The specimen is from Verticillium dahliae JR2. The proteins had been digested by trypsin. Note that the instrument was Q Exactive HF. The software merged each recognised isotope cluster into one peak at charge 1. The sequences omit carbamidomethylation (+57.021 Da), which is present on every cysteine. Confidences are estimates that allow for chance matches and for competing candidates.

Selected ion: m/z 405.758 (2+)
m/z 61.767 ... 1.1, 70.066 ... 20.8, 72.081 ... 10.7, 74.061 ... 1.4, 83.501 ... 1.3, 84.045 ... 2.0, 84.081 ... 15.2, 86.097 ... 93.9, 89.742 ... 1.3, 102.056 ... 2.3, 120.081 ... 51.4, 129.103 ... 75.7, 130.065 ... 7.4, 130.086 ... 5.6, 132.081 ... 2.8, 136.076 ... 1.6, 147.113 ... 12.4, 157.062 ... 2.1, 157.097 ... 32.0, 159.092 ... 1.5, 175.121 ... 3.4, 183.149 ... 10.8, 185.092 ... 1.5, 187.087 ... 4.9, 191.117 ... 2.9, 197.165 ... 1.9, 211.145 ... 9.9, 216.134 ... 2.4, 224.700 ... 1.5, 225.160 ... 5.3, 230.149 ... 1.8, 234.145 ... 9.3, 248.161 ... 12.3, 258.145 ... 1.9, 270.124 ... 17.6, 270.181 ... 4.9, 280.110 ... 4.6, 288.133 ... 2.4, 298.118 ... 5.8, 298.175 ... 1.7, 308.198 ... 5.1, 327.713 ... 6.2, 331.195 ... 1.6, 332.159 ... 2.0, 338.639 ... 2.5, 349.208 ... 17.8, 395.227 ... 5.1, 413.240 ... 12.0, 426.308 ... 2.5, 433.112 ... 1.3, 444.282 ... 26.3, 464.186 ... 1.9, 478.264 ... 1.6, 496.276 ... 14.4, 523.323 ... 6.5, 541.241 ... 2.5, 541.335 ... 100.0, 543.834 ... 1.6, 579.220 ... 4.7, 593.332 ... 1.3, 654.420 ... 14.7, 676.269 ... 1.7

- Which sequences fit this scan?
  GVLPPISK, probability 98%

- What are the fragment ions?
    147.11 y1
  234.15 y2
  444.28 y4
  541.34 y5
  654.42 y6
  327.71 y6^2
  157.10 b2
  270.18 b3
  130.09 y1-NH3
  216.13 y2-H2O
  523.32 y5-H2O
  129.10 a2
  183.15 int LP-CO
  211.15 int LP
  298.18 int PIS
  308.20 int LPP
  395.23 int PPIS
  70.07 imm. P
  72.08 imm. V
  84.08 imm. K-NH3
  86.10 imm. L/I